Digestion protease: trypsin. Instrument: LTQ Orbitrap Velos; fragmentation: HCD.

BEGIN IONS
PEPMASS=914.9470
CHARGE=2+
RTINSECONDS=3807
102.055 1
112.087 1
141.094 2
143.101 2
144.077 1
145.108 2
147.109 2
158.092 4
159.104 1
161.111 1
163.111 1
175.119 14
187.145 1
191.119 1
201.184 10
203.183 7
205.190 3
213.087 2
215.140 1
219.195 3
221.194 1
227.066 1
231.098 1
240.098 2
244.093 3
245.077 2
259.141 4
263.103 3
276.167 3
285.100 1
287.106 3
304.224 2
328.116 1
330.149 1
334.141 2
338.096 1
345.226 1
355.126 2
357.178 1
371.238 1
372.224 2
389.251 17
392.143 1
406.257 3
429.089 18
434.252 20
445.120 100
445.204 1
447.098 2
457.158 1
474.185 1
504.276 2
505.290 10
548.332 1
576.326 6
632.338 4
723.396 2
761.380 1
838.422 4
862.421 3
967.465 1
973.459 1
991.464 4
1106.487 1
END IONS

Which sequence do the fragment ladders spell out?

With a charge of 2+, the precursor at m/z 914.9470 amounts to 1827.879 Da as a neutral molecule.

y series (read from the C-terminus; start 19.018, water plus a proton):
y1 175.119: +156.101 = R
y2 276.167: +101.048 = T
y3 389.251: +113.084 = L/I
y4 504.276: +115.025 = D
y5 632.338: +128.062 = Q
y6 761.380: +129.042 = E
y7 862.421: +101.041 = T
y8 991.464: +129.043 = E
y9 1106.487: +115.023 = D
Step from the last y ion to MH+: 722.40 = a stretch that the mass alone does not identify

Starting from a proton (1.007), the b series reads from the N-terminus:
b1 434.252: +433.245 = E with the terminal +304.21
b2 505.290: +71.038 = A
b3 576.326: +71.036 = A
b4 723.396: +147.070 = F
b5 838.422: +115.026 = D
b6 967.465: +129.043 = E

The peptide in the match is (itraq8)-EAAFDETEQDLTR, at 1827.879 Da by calculation. The mass differences alone cannot distinguish L from I.

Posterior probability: 99%
Fragment assignments:
- b1, 434.252
- y3, 389.251
- y1, 175.119
- b2, 505.290
- b3, 576.326
- y2-NH3, 259.141
- y8, 991.464
- y1-NH3, 158.092
- y5, 632.338
- b5, 838.422
- a1, 406.257
- y7, 862.421
- y2, 276.167
- y4, 504.276
- int AFD, 334.141
- y3-NH3, 372.224
- b4, 723.396
- y9, 1106.487
- imm. E, 102.055
- a3, 548.332
- b6, 967.465
- y6, 761.380
- imm. R-NH3, 112.087
- int TEQD, 474.185
- int FDE, 392.143
- y3-H2O, 371.238
- y8-H2O, 973.459
- int QDL, 357.178